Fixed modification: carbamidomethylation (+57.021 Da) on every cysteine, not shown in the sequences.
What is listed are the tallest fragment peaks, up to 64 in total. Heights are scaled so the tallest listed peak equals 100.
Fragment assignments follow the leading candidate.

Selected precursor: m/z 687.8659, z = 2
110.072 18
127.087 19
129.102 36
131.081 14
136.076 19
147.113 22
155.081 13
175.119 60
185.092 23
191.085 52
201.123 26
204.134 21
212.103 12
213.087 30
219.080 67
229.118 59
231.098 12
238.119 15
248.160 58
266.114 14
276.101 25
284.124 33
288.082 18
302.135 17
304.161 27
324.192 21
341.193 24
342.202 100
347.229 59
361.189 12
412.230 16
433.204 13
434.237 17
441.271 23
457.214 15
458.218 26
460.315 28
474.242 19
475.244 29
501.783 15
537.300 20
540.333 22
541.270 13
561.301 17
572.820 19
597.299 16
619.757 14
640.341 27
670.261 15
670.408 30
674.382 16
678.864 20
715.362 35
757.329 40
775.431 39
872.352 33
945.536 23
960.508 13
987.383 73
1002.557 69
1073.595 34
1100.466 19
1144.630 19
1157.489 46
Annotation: 1002.557 y9, 175.119 y1, 775.431 y6, 1073.595 y10, 284.124 b3-H2O, 213.087 b2-H2O, 304.161 y2, 945.536 y8, 537.300 y10²⁺, 678.864 precursor-H2O²⁺, 572.820 y11²⁺, 1144.630 y11, 561.301 y4, 302.135 b3, 674.382 y5, 501.783 y9²⁺, 433.204 y3, 231.098 b2
Best candidate: ETAAGGLTLKEER, near certain
Modified residues: none
Chemical formula: C57H99N17O22
Precursor mass error: +1.6 ppm
Explained intensity: 27%
Bond coverage: 10 of 12
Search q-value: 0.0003
Measured neutral mass: 1373.717 Da

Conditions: Species of origin: Homo sapiens. Sample details: strain: VCaP; material: prostate cancer cell line. Protein cleavage by trypsin. Tandem mass spectra were obtained on Q Exactive Plus by means of HCD fragmentation.